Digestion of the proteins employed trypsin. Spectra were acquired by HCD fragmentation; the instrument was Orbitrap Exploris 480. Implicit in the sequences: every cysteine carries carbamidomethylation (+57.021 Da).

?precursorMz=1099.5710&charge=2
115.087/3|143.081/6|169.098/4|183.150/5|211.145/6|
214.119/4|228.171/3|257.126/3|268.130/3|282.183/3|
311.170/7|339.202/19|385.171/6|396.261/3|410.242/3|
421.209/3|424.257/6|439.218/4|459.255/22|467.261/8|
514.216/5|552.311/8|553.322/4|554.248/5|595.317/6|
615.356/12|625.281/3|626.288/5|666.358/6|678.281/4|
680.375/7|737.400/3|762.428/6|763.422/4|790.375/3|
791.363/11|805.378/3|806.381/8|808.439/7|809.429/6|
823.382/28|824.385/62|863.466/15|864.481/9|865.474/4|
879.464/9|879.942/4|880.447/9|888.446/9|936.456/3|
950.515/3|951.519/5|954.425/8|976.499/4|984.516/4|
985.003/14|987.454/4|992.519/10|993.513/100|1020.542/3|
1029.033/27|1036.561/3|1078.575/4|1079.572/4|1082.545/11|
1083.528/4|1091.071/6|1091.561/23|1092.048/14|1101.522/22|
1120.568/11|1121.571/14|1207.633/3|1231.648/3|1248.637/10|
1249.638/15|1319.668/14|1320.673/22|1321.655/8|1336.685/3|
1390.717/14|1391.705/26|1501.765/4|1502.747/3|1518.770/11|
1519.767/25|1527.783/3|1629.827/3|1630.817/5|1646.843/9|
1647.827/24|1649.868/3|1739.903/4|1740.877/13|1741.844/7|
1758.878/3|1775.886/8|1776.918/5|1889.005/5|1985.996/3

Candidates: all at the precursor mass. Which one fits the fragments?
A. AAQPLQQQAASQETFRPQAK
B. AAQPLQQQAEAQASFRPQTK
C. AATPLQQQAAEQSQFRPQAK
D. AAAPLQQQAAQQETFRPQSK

D
b and y ions matched to peaks: 2 for A, 3 for B, 1 for C and 22 for D.

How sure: very high, 99%
Assignments: a2+ (115.087), b2+ (143.081), b3+ (214.119), int(APL) (282.183), b4+ (311.170), int(PLQ) (339.202), a5+ (396.261), int(APLQ) (410.242), b5+ (424.257), y4+ (459.255), int(PLQQ) (467.261), b6+ (552.311), y5+ (615.356), int(PLQQQA) (666.358), b7+ (680.375), y6+ (762.428), b8+ (808.439), y7+ (863.466), b9+ (879.464), b10+ (950.515), y17-NH3++ (984.516), y8+ (992.519), b11+ (1078.575), b11+ isotope (1079.572), precursor-NH3++ (1091.071), y9+ (1120.568), y9+ isotope (1121.571), y10+ (1248.637), y10+ isotope (1249.638), y11+ (1319.668), y11+ isotope (1320.673), y12+ (1390.717), y13-NH3+ (1501.765), y13+ (1518.770), y14-NH3+ (1629.827), y14-NH3+ isotope (1630.817), y14+ (1646.843), b16+ (1739.903)